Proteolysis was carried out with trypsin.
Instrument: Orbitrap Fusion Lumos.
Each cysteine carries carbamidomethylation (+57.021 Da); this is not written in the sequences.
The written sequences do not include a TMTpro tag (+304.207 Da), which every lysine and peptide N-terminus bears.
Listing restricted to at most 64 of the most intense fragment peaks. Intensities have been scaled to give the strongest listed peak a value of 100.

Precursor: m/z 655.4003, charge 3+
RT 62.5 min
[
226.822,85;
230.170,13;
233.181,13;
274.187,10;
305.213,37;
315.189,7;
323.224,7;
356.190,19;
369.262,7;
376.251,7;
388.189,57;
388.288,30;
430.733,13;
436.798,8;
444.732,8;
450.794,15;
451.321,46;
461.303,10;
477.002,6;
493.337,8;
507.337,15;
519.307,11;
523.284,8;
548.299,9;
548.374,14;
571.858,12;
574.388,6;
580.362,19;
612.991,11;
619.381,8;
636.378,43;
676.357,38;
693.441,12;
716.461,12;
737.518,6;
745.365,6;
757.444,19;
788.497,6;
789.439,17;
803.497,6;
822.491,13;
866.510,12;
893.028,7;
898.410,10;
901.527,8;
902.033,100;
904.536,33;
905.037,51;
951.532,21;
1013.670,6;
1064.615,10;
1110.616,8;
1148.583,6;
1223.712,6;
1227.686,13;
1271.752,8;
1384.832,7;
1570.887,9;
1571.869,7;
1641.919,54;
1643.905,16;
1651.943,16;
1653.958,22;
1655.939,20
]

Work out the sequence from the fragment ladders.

Converting the precursor at m/z 655.4003 (3+) to neutral mass gives 1963.179 Da.

y series, reading in from the C-terminus, initial value water plus a proton (19.018):
y1 451.321: +432.303 = K(+304.21)
y2 580.362: +129.041 = E
y3 693.441: +113.079 = L/I
y4 822.491: +129.050 = E
y5 951.532: +129.041 = E
y6 1064.615: +113.083 = L/I
y7 1227.686: +163.071 = Y
The whole peptide (MH+) lies 736.50 above the last y ion, matching K(+304.21) with the terminal +304.21

Reading the b ions from the N-terminus, with a proton (1.007) as the start:
b1 737.518: +736.511 = K(+304.21) with the terminal +304.21
b3 1013.670: +276.152 = a gap consistent with L/I + Y
b5 1271.752: +258.082 = perhaps E + E
b6 1384.832: +113.080 = L/I
Last b -> MH+ - H2O (whole peptide): 561.34 = a gap consistent with E + K(+304.21)

It matches KYIEEIEK, which is 1963.181 Da by calculation. Telling L from I takes more than these masses.

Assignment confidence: near certain
Fragment ions: 305.213 is tag ion, 369.262 is b1 2+, 450.794 is b2 2+, 451.321 is y1, 507.337 is b3 2+, 571.858 is b4 2+, 580.362 is y2, 636.378 is b5 2+, 693.441 is y3, 737.518 is b1, 757.444 is b7 2+, 822.491 is y4, 951.532 is y5, 1013.670 is b3, 1064.615 is y6, 1227.686 is y7, 1271.752 is b5, 1384.832 is b6